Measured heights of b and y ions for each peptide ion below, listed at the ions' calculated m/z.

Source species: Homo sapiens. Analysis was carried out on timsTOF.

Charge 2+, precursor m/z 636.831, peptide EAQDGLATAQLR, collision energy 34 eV
444.173;819 <b4>
487.299;521 <y4>
588.346;553 <y5>
614.278;862 <b6>
659.383;606 <y6>
685.315;1000 <b7>
829.489;415 <y8>
944.516;447 <y9>
1072.575;255 <y10>

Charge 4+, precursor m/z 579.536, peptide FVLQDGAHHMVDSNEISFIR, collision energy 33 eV
247.144;319 <b2>
435.271;36 <y3>
503.249;339 <b9²⁺>
522.303;1000 <y4>
635.388;532 <y5>
675.817;492 <b12²⁺>
719.333;379 <b13²⁺>
764.430;137 <y6>
776.354;266 <b14²⁺>
840.875;258 <b15²⁺>
878.473;109 <y7>
1005.490;36 <b9>
1014.468;298 <b18²⁺>
1080.532;242 <y9>
1136.531;230 <b10>

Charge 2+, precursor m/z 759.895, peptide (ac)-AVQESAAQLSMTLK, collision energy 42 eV
260.197;727 <y2>
341.182;481 <b3>
361.245;943 <y3>
470.225;528 <b4>
492.285;594 <y4>
557.257;490 <b5>
579.317;792 <y5>
628.294;736 <b6>
692.401;1000 <y6>
699.331;245 <b7>
820.460;858 <y7>
891.497;198 <y8>
962.534;773 <y9>
1049.566;773 <y10>
1178.609;547 <y11>
1306.667;651 <y12>

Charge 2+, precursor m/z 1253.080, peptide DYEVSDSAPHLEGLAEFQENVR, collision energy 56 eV
388.230;1000 <y3>
408.140;657 <b3>
507.209;324 <b4>
517.273;528 <y4>
645.331;574 <y5>
796.300;491 <b7>
867.337;463 <b8>
921.442;278 <y7>
964.389;704 <b9>
992.480;194 <y8>
1101.448;481 <b10>
1214.532;648 <b11>
1291.628;259 <y11>
1343.575;102 <b12>

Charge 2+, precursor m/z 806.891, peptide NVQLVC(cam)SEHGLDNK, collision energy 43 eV
342.177;221 <b3>
455.261;410 <b4>
489.267;590 <y4>
546.288;639 <y5>
683.347;320 <y6>
812.390;90 <y7>
899.422;402 <y8>
1059.452;623 <y9>
1124.515;418 <b10>
1158.521;1000 <y10>
1271.605;213 <y11>

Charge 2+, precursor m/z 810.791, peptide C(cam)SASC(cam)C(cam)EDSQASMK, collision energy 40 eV
248.070;377 <b2>
278.153;305 <y2>
319.107;1000 <b3>
365.185;450 <y3>
406.139;894 <b4>
436.222;609 <y4>
564.281;450 <y5>
566.170;292 <b5>
651.313;371 <y6>
726.200;298 <b6>
766.340;530 <y7>
855.243;351 <b7>
895.383;569 <y8>
1055.413;305 <y9>
1215.444;318 <y10>
1256.398;146 <b11>
1302.476;146 <y11>
1373.513;331 <y12>
1460.545;232 <y13>

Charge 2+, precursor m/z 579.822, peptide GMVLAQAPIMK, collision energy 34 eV
278.153;980 <y2>
391.237;267 <y3>
472.259;1000 <b5>
600.317;653 <b6>
671.354;782 <b7>
768.407;535 <b8>
881.491;485 <b9>

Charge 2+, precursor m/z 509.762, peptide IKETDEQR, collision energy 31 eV
303.178;294 <y2>
371.229;207 <b3>
432.220;259 <y3>
547.247;107 <y4>
587.304;220 <b5>
648.295;1000 <y5>
716.346;188 <b6>
777.337;657 <y6>
905.432;243 <y7>

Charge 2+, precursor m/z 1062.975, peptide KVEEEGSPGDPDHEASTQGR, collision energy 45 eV
548.279;625 <y5>
759.352;1000 <b7>
856.405;500 <b8>
885.417;550 <y8>
1097.497;450 <y10>

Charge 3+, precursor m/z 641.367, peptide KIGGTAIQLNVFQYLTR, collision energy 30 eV
299.208;856 <b3>
321.203;739 <b7²⁺>
389.251;928 <y3>
414.224;1000 <y6²⁺>
498.795;811 <b10²⁺>
528.314;648 <b6>
548.330;739 <b11²⁺>
552.314;729 <y4>
641.351;640 <y10²⁺>
641.398;549 <b7>
680.373;595 <y5>
685.893;937 <b13²⁺>
769.457;919 <b8>
827.441;216 <y6>
882.541;243 <b9>
926.509;676 <y7>
996.584;288 <b10>
1040.552;261 <y8>
1095.652;414 <b11>
1153.636;441 <y9>

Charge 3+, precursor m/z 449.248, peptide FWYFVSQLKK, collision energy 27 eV
275.208;432 <y2>
334.155;281 <b2>
388.292;411 <y3>
497.218;526 <b3>
516.350;52 <y4>
603.382;1000 <y5>
702.451;359 <y6>
849.519;281 <y7>
1012.583;359 <y8>

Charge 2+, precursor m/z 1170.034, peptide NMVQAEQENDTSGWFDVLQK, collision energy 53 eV
345.159;439 <b3>
388.255;1000 <y3>
473.218;423 <b4>
487.324;187 <y4>
544.255;634 <b5>
602.351;276 <y5>
673.297;276 <b6>
749.419;293 <y6>
801.356;439 <b7>
935.499;325 <y7>
992.520;366 <y8>
1079.552;236 <y9>
1159.468;333 <b10>
1180.600;203 <y10>
1295.627;480 <y11>
1409.670;228 <y12>